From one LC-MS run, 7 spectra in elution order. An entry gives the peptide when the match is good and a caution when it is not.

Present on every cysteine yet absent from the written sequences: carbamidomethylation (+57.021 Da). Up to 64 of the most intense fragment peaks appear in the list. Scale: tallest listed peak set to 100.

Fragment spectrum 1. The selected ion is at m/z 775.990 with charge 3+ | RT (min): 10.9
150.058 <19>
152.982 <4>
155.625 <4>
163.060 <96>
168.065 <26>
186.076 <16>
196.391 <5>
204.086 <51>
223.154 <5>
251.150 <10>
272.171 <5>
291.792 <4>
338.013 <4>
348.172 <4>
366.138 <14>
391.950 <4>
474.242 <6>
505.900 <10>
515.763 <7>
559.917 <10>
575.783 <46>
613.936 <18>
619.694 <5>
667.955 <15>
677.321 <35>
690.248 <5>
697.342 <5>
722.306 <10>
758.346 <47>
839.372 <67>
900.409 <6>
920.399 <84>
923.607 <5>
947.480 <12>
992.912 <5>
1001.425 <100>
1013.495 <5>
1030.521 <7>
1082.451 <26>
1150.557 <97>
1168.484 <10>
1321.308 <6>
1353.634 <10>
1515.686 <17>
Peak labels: 272.171 -> y2 +PR; 697.342 -> y6; 251.150 -> b2 +HL; 348.172 -> b3-NH3; 223.154 -> a2; 168.065 -> HexNAc-2H2O; 186.076 -> HexNAc-H2O; 204.086 -> HexNAc; 366.138 -> HexHexNAc; 474.242 -> Y0²⁺; 505.900 -> Y3³⁺; 559.917 -> Y4³⁺; 575.783 -> Y1²⁺; 613.936 -> Y5³⁺; 677.321 -> Y2²⁺; 758.346 -> Y3²⁺; 839.372 -> Y4²⁺; 920.399 -> Y5²⁺; 947.480 -> Y0; 1150.557 -> Y1; 1353.634 -> Y2; 1515.686 -> Y3
Best candidate: HLN[Glycan:HexNAc2Hex6]SSHPR 0.90

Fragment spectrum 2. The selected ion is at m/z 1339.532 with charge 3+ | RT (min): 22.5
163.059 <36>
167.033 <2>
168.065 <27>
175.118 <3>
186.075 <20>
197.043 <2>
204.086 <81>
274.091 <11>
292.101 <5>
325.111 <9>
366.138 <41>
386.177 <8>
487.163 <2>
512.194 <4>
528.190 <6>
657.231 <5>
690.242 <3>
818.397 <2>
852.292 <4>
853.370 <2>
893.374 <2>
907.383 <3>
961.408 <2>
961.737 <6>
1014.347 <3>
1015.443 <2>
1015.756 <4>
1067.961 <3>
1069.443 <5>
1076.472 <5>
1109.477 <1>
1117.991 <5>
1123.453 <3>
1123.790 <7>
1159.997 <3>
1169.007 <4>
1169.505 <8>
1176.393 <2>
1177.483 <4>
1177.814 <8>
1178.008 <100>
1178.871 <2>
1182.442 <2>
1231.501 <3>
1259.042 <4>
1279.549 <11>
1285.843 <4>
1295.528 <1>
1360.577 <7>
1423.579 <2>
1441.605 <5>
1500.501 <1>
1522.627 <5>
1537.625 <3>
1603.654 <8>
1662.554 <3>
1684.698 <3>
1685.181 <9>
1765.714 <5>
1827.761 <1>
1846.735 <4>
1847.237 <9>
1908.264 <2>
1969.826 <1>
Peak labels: 175.118 -> y1 +R; 386.177 -> b3 +RND; 893.374 -> b8; 1182.442 -> b10 +CE; 1295.528 -> b11 +I; 1423.579 -> b12 +Q; 1537.625 -> b13 +N; 853.370 -> b15²⁺ +PA; 168.065 -> HexNAc-2H2O; 186.075 -> HexNAc-H2O; 204.086 -> HexNAc; 366.138 -> HexHexNAc; 528.190 -> Hex2HexNAc; 907.383 -> Y3³⁺; 961.408 -> Y4³⁺; 1076.472 -> Y0²⁺; 1178.008 -> Y1²⁺; 1279.549 -> Y2²⁺; 1360.577 -> Y3²⁺; 1441.605 -> Y4²⁺; 1522.627 -> Y5²⁺; 961.737 -> Y4³⁺ isotope
Best candidate: RNDAGSYECEIQNPASANR carrying about 1865 Da of N-glycan of unsettled composition 0.90

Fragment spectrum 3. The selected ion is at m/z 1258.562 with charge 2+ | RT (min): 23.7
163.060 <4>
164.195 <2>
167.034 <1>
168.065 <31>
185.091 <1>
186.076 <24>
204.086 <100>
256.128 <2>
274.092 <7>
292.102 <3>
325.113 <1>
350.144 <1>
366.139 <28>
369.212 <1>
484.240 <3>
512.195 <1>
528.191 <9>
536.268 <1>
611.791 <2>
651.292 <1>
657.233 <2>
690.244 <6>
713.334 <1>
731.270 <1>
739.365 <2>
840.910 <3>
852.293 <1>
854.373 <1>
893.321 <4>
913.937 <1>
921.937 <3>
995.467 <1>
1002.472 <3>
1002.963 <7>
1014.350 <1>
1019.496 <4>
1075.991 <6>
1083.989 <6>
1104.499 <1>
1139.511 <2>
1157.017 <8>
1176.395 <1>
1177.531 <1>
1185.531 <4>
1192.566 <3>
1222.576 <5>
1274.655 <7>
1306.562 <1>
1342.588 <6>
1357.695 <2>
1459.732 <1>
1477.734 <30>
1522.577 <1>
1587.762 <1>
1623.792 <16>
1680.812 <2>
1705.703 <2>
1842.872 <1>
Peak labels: 536.268 -> y5; 651.292 -> y6 +D; 1019.496 -> y10; 1002.472 -> y10-NH3; 168.065 -> HexNAc-2H2O; 186.076 -> HexNAc-H2O; 204.086 -> HexNAc; 366.139 -> HexHexNAc; 512.195 -> HexHexNAcFuc; 528.191 -> Hex2HexNAc; 739.365 -> Y1²⁺; 840.910 -> Y2²⁺; 913.937 -> Y2+Fuc²⁺; 921.937 -> Y3²⁺; 1002.963 -> Y4²⁺; 1083.989 -> Y5²⁺; 1274.655 -> Y0; 1477.734 -> Y1; 1623.792 -> Y1+Fuc; 1680.812 -> Y2; 1842.872 -> Y3; 185.091 -> internal PS; 256.128 -> internal PSA; 369.212 -> internal AIPS; 484.240 -> internal PSALD
Best candidate: AAIPSALDTNSSK with an N-glycan of about 1241 Da, composition not settled 0.90

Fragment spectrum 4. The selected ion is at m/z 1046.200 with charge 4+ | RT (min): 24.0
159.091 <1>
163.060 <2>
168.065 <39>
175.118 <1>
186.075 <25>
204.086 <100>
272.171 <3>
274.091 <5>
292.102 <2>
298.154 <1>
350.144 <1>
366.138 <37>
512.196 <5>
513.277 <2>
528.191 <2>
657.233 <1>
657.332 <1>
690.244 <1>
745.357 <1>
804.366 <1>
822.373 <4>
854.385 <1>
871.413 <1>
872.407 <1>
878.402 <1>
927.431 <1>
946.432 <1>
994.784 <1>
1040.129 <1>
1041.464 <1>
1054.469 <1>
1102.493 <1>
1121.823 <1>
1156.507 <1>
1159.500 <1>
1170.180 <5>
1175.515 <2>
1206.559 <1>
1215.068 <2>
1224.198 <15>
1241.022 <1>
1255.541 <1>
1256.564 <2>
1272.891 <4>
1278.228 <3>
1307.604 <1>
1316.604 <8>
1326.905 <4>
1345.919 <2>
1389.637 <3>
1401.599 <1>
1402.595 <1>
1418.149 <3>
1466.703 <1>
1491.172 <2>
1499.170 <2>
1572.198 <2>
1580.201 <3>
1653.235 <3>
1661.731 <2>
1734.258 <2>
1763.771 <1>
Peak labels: none
Best candidate: not identified

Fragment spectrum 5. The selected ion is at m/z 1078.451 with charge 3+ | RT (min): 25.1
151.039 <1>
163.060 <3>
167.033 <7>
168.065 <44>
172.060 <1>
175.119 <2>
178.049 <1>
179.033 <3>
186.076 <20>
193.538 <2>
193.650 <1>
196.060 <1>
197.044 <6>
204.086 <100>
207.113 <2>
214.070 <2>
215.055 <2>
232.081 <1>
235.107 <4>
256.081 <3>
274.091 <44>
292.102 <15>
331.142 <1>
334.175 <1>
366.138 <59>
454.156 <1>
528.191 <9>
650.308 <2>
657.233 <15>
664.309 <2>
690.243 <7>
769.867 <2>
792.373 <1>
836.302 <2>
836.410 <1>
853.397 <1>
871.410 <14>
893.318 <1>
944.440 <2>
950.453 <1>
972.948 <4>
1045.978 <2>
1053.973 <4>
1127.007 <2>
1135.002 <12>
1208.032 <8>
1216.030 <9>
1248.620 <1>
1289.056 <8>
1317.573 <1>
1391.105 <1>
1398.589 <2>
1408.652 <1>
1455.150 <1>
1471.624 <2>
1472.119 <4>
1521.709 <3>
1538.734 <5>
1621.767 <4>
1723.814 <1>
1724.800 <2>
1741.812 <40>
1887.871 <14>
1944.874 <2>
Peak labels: 175.119 -> y1 +R; 235.107 -> b2 +AY; 334.175 -> b3 +V; 664.309 -> b6 +CGI; 792.373 -> b7 +Q; 207.113 -> a2; 168.065 -> HexNAc-2H2O; 186.076 -> HexNAc-H2O; 204.086 -> HexNAc; 274.091 -> NeuAc-H2O; 292.102 -> NeuAc; 366.138 -> HexHexNAc; 528.191 -> Hex2HexNAc; 657.233 -> HexHexNAcNeuAc; 769.867 -> Y0²⁺; 871.410 -> Y1²⁺; 944.440 -> Y1+Fuc²⁺; 972.948 -> Y2²⁺; 1045.978 -> Y2+Fuc²⁺; 1053.973 -> Y3²⁺; 1135.002 -> Y4²⁺; 1216.030 -> Y5²⁺; 1538.734 -> Y0; 1741.812 -> Y1; 1887.871 -> Y1+Fuc; 1944.874 -> Y2; 331.142 -> internal CGI
Best candidate: AYVCGIQNSVSAN[Glycan:HexNAc3Hex4Fuc1NeuAc1]R 0.90

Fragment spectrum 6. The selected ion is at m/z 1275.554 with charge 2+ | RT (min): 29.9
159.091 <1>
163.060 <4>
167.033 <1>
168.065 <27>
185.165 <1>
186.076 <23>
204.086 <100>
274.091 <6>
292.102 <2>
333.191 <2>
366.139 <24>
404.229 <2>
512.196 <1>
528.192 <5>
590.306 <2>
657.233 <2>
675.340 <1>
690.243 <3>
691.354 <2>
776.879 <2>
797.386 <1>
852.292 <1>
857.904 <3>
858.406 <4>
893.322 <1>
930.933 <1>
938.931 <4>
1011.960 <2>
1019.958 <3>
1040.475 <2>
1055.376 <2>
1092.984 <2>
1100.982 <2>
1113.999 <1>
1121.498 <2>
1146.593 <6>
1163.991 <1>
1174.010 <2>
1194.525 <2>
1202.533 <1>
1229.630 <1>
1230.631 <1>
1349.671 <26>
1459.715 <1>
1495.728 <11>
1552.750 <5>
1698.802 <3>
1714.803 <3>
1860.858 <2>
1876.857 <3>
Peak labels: 333.191 -> y2 +WK; 404.229 -> y3 +A; 590.306 -> y4 +W; 691.354 -> y5 +T; 797.386 -> b7-NH3; 185.165 -> a2; 168.065 -> HexNAc-2H2O; 186.076 -> HexNAc-H2O; 204.086 -> HexNAc; 366.139 -> HexHexNAc; 512.196 -> HexHexNAcFuc; 528.192 -> Hex2HexNAc; 675.340 -> Y1²⁺; 776.879 -> Y2²⁺; 857.904 -> Y3²⁺; 938.931 -> Y4²⁺; 1019.958 -> Y5²⁺; 1146.593 -> Y0; 1349.671 -> Y1; 1495.728 -> Y1+Fuc; 1552.750 -> Y2; 1698.802 -> Y2+Fuc; 1714.803 -> Y3; 1876.857 -> Y4; 159.091 -> immonium W; 858.406 -> Y3²⁺ isotope
Best candidate: VINETWAWK with an N-glycan of about 1404 Da, composition not settled 0.90

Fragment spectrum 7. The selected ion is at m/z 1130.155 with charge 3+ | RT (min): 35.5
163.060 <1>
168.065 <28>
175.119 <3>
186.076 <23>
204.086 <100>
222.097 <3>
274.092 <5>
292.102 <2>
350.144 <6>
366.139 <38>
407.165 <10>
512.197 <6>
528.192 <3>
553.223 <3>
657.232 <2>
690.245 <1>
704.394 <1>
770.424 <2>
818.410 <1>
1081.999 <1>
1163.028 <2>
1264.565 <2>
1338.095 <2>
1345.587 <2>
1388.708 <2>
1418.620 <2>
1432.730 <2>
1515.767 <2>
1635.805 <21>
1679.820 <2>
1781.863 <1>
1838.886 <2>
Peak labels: none
Best candidate: no reliable match

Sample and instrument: Digest: trypsin. The technique used to fragment the peptides was HCD.